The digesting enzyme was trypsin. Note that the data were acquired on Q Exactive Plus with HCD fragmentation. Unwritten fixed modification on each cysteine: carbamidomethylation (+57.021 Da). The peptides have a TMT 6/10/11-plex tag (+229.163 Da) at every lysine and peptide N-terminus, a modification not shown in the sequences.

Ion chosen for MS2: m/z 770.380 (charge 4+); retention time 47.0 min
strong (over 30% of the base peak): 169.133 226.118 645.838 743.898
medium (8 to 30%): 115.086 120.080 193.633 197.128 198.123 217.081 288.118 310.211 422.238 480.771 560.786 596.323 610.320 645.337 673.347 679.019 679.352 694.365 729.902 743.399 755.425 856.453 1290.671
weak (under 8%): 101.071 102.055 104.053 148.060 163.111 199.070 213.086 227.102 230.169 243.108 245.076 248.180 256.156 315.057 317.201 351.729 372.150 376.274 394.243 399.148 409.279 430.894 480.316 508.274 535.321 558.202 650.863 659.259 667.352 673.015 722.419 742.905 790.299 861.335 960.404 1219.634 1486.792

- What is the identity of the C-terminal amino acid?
  It is glutamate (E).

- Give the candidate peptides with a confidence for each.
  KEEDCVAPVPQPVIVAMNQEAS(ph)E [0.99]

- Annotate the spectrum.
  - 101.071: imm Q
- 102.055: imm E
- 104.053: imm M
- 148.060: y1
- 169.133: int PV-CO
- 197.128: int PV
- 198.123: int PQ-CO
- 217.081: y2-H3PO4
- 226.118: int PQ
- 230.169: tag ion
- 243.108: int NQ
- 245.076: int ED
- 288.118: y3-H3PO4
- 310.211: int PVI
- 315.057: y2
- 372.150: int NQE
- 409.279: int PVIV
- 422.238: int PVPQ
- 480.316: int PVIVA
- 480.771: b4++
- 535.321: int PQPVI
- 560.786: b5++
- 610.320: b6++
- 645.838: b7++
- 659.259: y6-H3PO4
- 694.365: b8++
- 743.898: b9++
- 790.299: y7-H3PO4
- 856.453: b11++
- 861.335: y8-H3PO4
- 960.404: y9-H3PO4
- 1219.634: b6
- 1290.671: b7
- 1486.792: b9

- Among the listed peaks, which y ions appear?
  y1 and y2.

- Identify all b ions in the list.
  b4, b5, b6, b7, b8, b9 and b11.